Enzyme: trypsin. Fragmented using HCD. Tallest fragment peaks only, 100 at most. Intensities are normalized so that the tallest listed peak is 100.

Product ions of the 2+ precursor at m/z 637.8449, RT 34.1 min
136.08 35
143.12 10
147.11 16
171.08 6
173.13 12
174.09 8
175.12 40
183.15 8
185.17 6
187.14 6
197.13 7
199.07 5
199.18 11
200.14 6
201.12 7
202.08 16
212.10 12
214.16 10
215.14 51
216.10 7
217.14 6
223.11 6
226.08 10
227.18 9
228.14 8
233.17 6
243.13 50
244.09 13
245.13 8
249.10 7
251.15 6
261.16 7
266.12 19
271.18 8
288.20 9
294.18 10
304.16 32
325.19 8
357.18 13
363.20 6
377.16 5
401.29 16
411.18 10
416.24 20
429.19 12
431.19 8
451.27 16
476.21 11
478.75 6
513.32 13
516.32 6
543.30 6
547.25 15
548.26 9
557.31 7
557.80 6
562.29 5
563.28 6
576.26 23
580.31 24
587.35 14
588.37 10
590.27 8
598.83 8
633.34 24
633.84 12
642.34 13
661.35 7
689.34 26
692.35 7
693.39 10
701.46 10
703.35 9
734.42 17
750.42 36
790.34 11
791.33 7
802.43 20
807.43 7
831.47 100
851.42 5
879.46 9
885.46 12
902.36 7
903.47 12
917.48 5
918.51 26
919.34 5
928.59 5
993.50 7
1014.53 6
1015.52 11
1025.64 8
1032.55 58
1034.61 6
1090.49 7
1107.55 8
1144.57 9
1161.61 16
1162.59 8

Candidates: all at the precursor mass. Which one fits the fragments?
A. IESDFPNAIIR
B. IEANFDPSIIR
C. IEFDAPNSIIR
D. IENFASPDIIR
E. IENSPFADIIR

Answer: E

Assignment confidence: 99%
Peak labels: y7 (831.47), y9 (1032.55), a2 (215.14), b2 (243.13), y1 (175.12), y8 (918.51), y7 2+ (416.24), y6 (734.42), y3 (401.29), y10 (1161.61), y5 (587.35), b3 (357.18), y9-NH3 (1015.52), y5 2+ (294.18), y10-NH3 (1144.57), y2 (288.20), int PFAD (431.19), y2-NH3 (271.18), y4 (516.32), y9-H2O (1014.53)
Looks chimeric with: HQYFILNNEGIEYLR [z=3] - b2 (266.12), b3 (429.19), y3 (451.27), b4 (576.26), y4 (580.31), b5 (689.34), y5 (693.39), y6 (750.42), b6 (802.43), y7 (879.46), y8 (993.50), y9 (1107.55)